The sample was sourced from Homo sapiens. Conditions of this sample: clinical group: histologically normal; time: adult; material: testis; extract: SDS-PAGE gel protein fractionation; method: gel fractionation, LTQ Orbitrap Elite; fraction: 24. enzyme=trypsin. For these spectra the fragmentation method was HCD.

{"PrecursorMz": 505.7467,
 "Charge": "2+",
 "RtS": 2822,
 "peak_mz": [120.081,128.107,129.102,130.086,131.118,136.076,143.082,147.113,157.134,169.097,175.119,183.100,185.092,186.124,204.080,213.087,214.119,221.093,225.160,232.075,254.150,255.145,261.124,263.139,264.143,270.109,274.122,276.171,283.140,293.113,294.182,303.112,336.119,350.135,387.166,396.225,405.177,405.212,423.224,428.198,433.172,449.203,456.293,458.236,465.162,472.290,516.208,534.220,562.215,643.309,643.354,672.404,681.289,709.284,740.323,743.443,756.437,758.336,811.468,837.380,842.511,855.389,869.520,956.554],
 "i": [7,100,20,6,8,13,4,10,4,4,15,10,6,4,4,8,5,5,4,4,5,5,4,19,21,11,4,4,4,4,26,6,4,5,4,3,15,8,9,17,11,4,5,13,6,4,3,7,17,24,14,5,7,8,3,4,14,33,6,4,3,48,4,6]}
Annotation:
ion	m/z
a1	128.107
y7	855.389
y6	758.336
y2	294.182
y5	643.309
y1-H2O	129.102
y7++	428.198
int(PDGYE)	562.215
imm Y	136.076
int(PDG)	270.109
int(PDGY)	433.172
y1	147.113
y3	423.224
y3-H2O	405.212
int(PD)	213.087
int(PDGYEF)	709.284
imm F	120.081
y1-NH3	130.086
int(DGYE)	465.162
int(PD-CO)	185.092
int(GYE)	350.135
int(GY)	221.093
int(DGY)	336.119
a2	225.160
y2-H2O	276.171
y7-H2O	837.380
int(YE)	293.113
y6-H2O	740.323
Rank 1: [+42.0106]-LPDGYEFK
Assignment confidence: 99%
Formula: C48H67N9O15 | Theoretical neutral mass: 1009.4757 Da | Intensity explained: 62% | Cleavages seen: 6 of 7 | Taxon: Homo sapiens | Measured neutral mass: 1009.479 Da